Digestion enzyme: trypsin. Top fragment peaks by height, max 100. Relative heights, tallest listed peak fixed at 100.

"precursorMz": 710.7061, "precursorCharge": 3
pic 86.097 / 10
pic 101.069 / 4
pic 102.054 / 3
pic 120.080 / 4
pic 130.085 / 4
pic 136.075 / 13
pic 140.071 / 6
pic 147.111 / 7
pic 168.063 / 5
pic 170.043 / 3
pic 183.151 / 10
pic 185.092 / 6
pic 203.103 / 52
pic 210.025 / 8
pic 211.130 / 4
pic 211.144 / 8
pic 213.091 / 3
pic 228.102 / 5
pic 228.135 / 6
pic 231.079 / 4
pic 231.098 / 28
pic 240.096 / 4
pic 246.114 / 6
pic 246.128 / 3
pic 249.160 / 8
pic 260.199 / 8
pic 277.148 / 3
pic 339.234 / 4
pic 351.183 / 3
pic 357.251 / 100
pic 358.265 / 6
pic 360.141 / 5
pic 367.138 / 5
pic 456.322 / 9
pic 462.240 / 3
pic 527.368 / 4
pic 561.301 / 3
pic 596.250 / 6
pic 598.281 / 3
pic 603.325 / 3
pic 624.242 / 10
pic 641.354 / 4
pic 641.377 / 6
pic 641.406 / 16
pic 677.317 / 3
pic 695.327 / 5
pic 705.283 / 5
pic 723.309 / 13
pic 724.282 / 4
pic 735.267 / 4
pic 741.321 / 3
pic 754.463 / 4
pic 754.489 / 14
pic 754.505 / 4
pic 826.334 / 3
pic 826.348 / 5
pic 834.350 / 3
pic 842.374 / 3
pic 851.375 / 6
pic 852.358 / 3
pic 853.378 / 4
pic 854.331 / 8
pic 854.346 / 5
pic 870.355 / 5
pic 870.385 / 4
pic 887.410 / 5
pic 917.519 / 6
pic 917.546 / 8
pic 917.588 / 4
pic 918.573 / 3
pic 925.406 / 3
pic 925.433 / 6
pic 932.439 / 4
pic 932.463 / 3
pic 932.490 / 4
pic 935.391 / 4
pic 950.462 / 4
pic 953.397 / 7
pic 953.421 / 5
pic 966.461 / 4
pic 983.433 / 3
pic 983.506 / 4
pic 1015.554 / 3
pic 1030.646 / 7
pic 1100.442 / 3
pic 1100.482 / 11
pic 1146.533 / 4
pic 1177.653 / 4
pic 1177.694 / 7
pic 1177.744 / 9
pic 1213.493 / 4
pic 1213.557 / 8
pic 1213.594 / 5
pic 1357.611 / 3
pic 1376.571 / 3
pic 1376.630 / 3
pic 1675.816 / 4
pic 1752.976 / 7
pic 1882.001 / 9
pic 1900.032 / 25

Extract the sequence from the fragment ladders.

In neutral form, the 3+ precursor at m/z 710.7061 has a mass of 2129.096 Da.

Starting from water plus a proton (19.018), the y series reads from the C-terminus:
y1 147.111: +128.093 = K
y2 260.199: +113.088 = L/I
y3 357.251: +97.052 = P
y4 456.322: +99.071 = V
y5 527.368: +71.046 = A
y6 641.406: +114.038 = N
y7 754.489: +113.083 = L/I
y8 917.546: +163.057 = Y
y9 1030.646: +113.100 = L/I
y ion 1900.032: +869.386 = a stretch that the mass alone does not identify
Delta (MH+ - last y): 230.07 = a gap (could be D + D, or E + T, in either order)

b ions: N-terminus first, starting mass one proton (1.007):
b2 231.098: +230.091 = a gap (could be E + T, or M + V, in either order)
b3 360.141: +129.043 = E
b ion 854.331: +494.190 = a stretch that the mass alone does not identify
b ion 953.397: +99.066 = V
b ion 1100.482: +147.085 = F
b ion 1213.557: +113.075 = L/I
b ion 1376.630: +163.073 = Y

From these steps alone: (230.091 Da)E(494.190 Da)VFLYLNAVPLK. Any L could be I.

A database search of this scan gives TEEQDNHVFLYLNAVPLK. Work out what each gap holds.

230.091: TE, 230.090 by calculation
494.190: QDNH, 494.187 by calculation
Total: 2129.079 Da calculated, 2129.096 Da from the precursor.

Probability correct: 99%
Labelled peaks: immonium L/I = 86.097, immonium Q = 101.069, immonium E = 102.054, immonium F = 120.080, y1-NH3 = 130.085, immonium Y = 136.075, y1 = 147.111, int. PL-CO = 183.151, a2 = 203.103, int. PL = 211.144, b2-H2O = 213.091, int. LN = 228.135, b2 = 231.098, y2 = 260.199, int. NHV = 351.183, y3 = 357.251, b3 = 360.141, int. DNH = 367.138, y4 = 456.322, int. YLNA = 462.240, y5 = 527.368, b10-H2O++ = 598.281, y6 = 641.406, y7 = 754.489, a7 = 826.334, b7 = 854.331, b15++ = 887.410, y8 = 917.546, a8 = 925.406, b8-H2O = 935.391, b8 = 953.397, b17-H2O++ = 983.506, y9 = 1030.646, b9 = 1100.482, y10 = 1177.694, b10 = 1213.557, b11 = 1376.630, y15-H2O = 1752.976, y16-H2O = 1882.001, y16 = 1900.032